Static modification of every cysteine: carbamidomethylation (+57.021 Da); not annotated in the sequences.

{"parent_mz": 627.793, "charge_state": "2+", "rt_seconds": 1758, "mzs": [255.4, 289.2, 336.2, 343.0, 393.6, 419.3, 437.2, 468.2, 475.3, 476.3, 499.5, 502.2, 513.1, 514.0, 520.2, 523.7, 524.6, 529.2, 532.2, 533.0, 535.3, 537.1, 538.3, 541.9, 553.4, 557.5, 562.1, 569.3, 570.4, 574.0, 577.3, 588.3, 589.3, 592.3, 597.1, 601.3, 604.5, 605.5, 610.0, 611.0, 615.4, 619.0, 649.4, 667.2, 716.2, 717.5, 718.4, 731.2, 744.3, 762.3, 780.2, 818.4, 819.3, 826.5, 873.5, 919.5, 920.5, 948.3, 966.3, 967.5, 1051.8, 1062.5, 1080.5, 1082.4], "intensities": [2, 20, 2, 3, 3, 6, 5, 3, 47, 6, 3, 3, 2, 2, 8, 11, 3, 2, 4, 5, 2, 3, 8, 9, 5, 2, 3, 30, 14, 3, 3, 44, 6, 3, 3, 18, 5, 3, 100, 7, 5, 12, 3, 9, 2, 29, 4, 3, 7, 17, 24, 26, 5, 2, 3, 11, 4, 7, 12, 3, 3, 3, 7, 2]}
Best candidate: GDYTTELWNR
Confidence: 0.99
Other candidates: n/a
Monoisotopic mass: 1253.5677 Da
Backbone bonds with an ion: 8 of 9
Stretches of unproven order: G1-D2
Fragment matches:
289.2 → y2
475.3 → y3
588.3 → y4
717.5 → y5
818.4 → y6
919.5 → y7
541.9 → y8++
336.2 → b3
437.2 → b4
538.3 → b5
667.2 → b6
966.3 → b8
1080.5 → b9
419.3 → b4-H2O
520.2 → b5-H2O
649.4 → b6-H2O
762.3 → b7-H2O
1062.5 → b9-H2O
619.0 → prec-H2O++
476.3 → y3 M+1
589.3 → y4 M+1
718.4 → y5 M+1
819.3 → y6 M+1
920.5 → y7 M+1
967.5 → b8 M+1

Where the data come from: The sample was sourced from Trypanosoma brucei. For digestion, trypsin was used. Run on LTQ Orbitrap, fragmented with CID. Low-resolution MS/MS; allow 0.5 m/z on fragment masses.